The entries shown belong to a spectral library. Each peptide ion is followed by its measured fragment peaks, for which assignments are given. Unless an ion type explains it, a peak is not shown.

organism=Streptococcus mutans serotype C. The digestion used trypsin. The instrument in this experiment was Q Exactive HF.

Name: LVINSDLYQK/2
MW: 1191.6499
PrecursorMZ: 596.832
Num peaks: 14
84.081 7 imm K-17
86.097 100 imm L/I
129.102 10 y1-18
136.076 19 imm Y
147.113 6 y1
185.164 86 a2
213.160 40 b2
275.169 7 y2
430.191 6 internal INSD
438.234 9 y3
551.320 8 y4
753.376 10 y6
867.423 28 y7
980.498 33 y8
Estimated confidence: firm